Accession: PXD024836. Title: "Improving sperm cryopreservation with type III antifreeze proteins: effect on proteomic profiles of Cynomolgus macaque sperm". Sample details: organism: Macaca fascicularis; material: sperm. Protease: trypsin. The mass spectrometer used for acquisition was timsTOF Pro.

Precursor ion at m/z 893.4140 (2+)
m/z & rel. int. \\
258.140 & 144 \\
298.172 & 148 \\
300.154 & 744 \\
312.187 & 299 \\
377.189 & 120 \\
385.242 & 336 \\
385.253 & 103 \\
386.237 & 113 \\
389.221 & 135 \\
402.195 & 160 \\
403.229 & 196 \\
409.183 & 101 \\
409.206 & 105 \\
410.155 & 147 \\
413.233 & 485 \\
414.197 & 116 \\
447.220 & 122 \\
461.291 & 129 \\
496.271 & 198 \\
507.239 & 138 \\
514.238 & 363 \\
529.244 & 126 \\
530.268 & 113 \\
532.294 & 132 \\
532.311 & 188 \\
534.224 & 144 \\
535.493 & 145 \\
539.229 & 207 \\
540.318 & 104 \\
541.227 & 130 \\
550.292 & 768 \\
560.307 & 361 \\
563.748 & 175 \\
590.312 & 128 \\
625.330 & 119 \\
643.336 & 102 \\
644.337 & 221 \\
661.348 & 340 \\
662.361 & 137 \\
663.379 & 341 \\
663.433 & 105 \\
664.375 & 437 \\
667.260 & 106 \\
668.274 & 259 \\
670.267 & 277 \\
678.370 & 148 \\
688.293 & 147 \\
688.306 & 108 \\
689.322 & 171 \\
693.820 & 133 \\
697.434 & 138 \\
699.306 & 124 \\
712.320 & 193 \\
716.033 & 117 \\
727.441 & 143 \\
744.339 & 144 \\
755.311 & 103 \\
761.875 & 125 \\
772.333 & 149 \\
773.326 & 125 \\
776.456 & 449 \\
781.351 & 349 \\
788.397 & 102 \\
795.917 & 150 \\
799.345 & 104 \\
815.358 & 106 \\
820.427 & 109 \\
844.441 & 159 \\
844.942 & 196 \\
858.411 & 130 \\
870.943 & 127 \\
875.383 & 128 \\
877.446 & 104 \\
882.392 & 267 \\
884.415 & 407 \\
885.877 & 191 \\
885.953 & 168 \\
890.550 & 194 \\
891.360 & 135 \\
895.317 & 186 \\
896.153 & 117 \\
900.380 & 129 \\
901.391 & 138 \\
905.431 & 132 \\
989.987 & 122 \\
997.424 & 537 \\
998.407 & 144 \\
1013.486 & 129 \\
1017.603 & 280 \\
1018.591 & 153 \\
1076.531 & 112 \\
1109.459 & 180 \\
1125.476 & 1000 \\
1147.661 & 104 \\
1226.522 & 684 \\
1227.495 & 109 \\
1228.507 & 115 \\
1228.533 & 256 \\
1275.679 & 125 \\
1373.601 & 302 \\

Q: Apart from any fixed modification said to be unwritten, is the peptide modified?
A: Yes, the following: carbamidomethylation on C13.

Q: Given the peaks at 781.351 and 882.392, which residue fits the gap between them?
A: Gap of 101.041 observed, consistent with residue mass 101.048 for threonine (T).

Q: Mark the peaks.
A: [(300.154, "b3"), (385.242, "a4"), (413.233, "b4"), (532.311, "a5"), (539.229, "y4"), (560.307, "b5"), (643.336, "b6-H2O"), (661.348, "b6"), (668.274, "y5"), (781.351, "y6"), (882.392, "y7"), (884.415, "precursor-H2O²⁺"), (997.424, "y8"), (1125.476, "y9"), (1226.522, "y10"), (1373.601, "y11")]

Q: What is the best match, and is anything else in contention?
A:
  ALDLFTQDTLEMC[+57.0215]TK	99%

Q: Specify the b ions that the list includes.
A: b3, b4, b5 and b6.